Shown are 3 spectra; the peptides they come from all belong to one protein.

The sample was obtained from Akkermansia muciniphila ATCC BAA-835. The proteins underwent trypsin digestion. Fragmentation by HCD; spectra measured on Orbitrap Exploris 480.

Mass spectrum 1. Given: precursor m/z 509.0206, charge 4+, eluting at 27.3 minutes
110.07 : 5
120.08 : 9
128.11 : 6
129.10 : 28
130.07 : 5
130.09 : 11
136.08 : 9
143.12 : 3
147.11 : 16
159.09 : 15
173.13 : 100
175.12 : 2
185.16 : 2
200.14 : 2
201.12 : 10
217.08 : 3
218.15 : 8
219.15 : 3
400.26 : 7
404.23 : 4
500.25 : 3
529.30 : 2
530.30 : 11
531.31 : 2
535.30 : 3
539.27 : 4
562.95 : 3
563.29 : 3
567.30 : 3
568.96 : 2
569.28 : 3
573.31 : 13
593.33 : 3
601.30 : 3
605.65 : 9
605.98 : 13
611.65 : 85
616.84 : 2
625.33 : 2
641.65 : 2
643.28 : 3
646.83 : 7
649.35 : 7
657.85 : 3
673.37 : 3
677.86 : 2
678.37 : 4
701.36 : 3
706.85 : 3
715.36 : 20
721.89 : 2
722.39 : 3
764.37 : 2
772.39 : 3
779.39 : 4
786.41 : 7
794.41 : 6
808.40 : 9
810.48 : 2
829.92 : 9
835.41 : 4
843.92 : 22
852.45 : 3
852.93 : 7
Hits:
* SIDESRLYASTLRHWAK | very strong, 99%
What each peak is: {"a2": 173.13, "y15(3+)": 611.65, "y1-H2O": 129.10, "y1": 147.11, "imm(W)": 159.09, "y14(3+)": 573.31, "b15(3+)": 605.98, "y13(3+)": 530.30, "y1-NH3": 130.09, "b2": 201.12, "imm(Y)": 136.08, "y2": 218.15, "y16(3+)": 649.35, "imm(H)": 110.07, "y3": 404.23, "y11(2+)": 673.37, "y9(2+)": 535.30, "int(ES)": 217.08, "int(LRHW)": 593.33, "y2-H2O": 200.14, "y10(2+)": 616.84, "y6": 810.48}

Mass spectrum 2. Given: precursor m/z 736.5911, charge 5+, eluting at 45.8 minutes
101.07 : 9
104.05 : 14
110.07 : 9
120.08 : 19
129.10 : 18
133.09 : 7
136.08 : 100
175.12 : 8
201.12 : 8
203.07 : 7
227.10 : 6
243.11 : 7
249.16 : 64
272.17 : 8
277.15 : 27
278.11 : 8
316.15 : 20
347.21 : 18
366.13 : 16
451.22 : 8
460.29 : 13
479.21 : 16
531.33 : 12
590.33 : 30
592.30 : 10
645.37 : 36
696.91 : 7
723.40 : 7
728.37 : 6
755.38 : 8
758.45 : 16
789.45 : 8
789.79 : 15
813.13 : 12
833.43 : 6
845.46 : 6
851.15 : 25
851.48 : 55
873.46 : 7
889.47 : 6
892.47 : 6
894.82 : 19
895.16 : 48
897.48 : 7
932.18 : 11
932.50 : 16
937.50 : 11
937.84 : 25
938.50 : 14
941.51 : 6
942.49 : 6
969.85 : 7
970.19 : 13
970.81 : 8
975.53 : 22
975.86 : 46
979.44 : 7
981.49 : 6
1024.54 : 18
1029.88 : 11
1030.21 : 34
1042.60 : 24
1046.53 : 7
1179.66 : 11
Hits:
* IYSDLYNQMNAFSLRDKLDLVHGNILNAITAR | very strong, 99%
What each peak is: {"imm(Y)": 136.08, "a2": 249.16, "y24(3+) isotope": 895.16, "y26(3+) isotope": 975.86, "y6": 645.37, "y27(3+) isotope": 1030.21, "y11(2+)": 590.33, "b2": 277.15, "y23(3+)": 851.15, "y10": 1042.60, "y26(3+)": 975.53, "int(SDL)": 316.15, "y24(3+)": 894.82, "imm(F)": 120.08, "y3": 347.21, "b4": 479.21, "y7": 758.45, "int(YSD)": 366.13, "y21(3+) isotope": 789.79, "imm(M)": 104.05, "y4": 460.29, "y22(3+)": 813.13, "y5": 531.33, "y27(3+)": 1029.88, "y11": 1179.66, "y25(3+)": 937.50, "b5": 592.30, "imm(H)": 110.07, "imm(Q)": 101.07, "y1": 175.12, "a4": 451.22, "int(SL)": 201.12, "y21(3+)": 789.45, "int(YN)": 278.11, "int(NQ)": 243.11, "b8-H2O": 979.44, "int(SD)": 203.07}

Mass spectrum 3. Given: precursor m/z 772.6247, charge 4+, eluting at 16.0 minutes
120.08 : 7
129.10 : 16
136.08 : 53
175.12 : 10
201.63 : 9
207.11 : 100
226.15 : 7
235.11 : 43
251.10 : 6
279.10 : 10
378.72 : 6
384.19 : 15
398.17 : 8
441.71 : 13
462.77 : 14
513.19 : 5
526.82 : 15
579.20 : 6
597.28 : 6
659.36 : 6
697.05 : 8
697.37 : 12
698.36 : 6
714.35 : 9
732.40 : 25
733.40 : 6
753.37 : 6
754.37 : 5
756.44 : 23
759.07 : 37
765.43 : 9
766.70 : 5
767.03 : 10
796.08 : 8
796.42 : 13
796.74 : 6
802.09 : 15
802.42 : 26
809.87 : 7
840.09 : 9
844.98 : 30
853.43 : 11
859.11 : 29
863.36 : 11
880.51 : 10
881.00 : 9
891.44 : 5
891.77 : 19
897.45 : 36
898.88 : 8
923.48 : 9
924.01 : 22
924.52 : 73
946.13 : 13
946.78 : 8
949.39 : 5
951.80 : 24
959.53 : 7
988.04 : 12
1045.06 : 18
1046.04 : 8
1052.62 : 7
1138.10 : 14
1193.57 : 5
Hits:
* SFYDGNEGENGASAPKPAGADKPAPGLRGEK | very strong, 99%
What each peak is: {"a2": 207.11, "y9": 924.52, "imm(Y)": 136.08, "b2": 235.11, "y24(3+)": 759.07, "y28(3+)": 897.45, "y17(2+)": 844.98, "y27(3+)": 859.11, "y25(3+) isotope": 802.42, "y15(2+)": 732.40, "y29(3+)": 951.80, "y7": 756.44, "y19(2+)": 924.01, "y22(2+)": 1045.06, "y1-H2O": 129.10, "y10(2+)": 526.82, "y25(3+)": 802.09, "y9(2+)": 462.77, "y24(2+)": 1138.10, "y22(3+) isotope": 697.37, "y21(2+)": 988.04, "int(YD)": 279.10, "y26(3+)": 840.09, "y22(3+)": 697.05, "b3": 398.17, "y20(2+)": 959.53, "imm(F)": 120.08, "y10": 1052.62, "int(PK)": 226.15, "y7(2+)": 378.72, "int(YD-CO)": 251.10, "b4": 513.19}

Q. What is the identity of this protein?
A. Uncharacterized protein (Amuc_1985, B2UNT0).

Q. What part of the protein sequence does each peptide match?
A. SFYDGNEGENGASAPKPAGADKPAPGLRGEK (406-436), IYSDLYNQMNAFSLRDKLDLVHGNILNAITAR (733-764), SIDESRLYASTLRHWAK (765-781).

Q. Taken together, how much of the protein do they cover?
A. 9% of the sequence (80 out of 848 residues).